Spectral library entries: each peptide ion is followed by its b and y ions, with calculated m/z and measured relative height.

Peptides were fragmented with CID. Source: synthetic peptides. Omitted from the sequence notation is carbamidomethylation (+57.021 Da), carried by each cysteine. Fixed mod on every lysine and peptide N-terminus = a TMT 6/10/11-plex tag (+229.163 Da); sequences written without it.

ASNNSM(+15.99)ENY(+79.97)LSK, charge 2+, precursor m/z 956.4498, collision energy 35
301.207	23	b1
376.276	57	y1
388.239	21	b2
463.308	66	y2
502.282	51	b3
576.392	41	y3
616.325	71	b4
703.357	53	b5
705.812	2	y9++
806.350	6	y11++
819.422	37	y4
850.393	29	b6
933.464	100	y5
979.435	39	b7
1062.507	4	y6
1093.478	17	b8
1209.542	26	y7
1296.574	36	y8
1336.508	25	b9
1410.617	24	y9
1449.592	31	b10
1524.660	12	y10
1536.624	13	b11
1611.692	34	y11

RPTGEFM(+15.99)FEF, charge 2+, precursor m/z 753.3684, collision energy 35
295.129	2	y2
385.722	6	b5++
386.271	15	b1
442.197	4	y3
459.256	6	b6++
483.324	2	b2
532.773	21	b7++
584.372	4	b3
589.233	4	y4
606.308	24	b8++
641.393	4	b4
670.829	100	b9++
736.301	13	y5
770.436	13	b5
917.504	8	b6
1064.540	6	b7
1120.466	11	y9
1211.608	6	b8

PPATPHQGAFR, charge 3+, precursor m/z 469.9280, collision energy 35
175.119	5	y1
289.656	5	y5++
322.187	3	y2
327.223	2	b1
358.185	20	y6++
393.224	9	y3
406.712	74	y7++
415.740	33	b6++
424.276	20	b2
450.246	61	y4
457.236	5	y8++
479.769	19	b7++
495.313	20	b3
508.280	3	b8++
541.281	2	y10++
543.798	13	b9++
578.305	100	y5
596.361	83	b4
617.333	9	b10++
693.413	3	b5
715.363	24	y6
812.416	13	y7
830.472	5	b6
1081.554	1	y10